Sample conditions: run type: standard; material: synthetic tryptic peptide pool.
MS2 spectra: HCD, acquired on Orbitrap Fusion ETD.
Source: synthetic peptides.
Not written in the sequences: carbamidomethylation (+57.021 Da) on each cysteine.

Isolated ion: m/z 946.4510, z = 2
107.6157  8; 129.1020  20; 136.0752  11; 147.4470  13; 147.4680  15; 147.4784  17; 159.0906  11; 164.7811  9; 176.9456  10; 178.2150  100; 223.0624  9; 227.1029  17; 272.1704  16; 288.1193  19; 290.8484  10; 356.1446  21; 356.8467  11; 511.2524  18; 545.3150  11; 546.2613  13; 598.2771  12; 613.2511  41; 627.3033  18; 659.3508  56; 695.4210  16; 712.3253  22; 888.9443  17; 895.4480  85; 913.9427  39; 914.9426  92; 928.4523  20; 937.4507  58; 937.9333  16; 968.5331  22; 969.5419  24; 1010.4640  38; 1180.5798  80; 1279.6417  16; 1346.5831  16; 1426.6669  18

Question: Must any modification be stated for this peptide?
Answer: No, none to report.

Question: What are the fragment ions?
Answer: y4 at 511.2524; y5 at 598.2771; y8 at 895.4480; y9 at 1010.4640; y11 at 1180.5798; y12 at 1279.6417; b2 at 227.1029; b3 at 356.1446; b5 at 613.2511; b6 at 712.3253; y1-H2O at 129.1020; y16-H2O++ at 888.9443; precursor-H2O++ at 937.4507; precursor-NH3++ at 937.9333; imm(Y) at 136.0752

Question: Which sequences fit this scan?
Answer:
- PEEQEVGIDPLSSYSNK | firm, 99%

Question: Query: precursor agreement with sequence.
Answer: Error in ppm: +1.5 (calculated m/z 946.4496).

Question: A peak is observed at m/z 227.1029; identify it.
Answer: m/z 227.1029 is due to b2, that is, the first 2 residues (PE), charge 1+.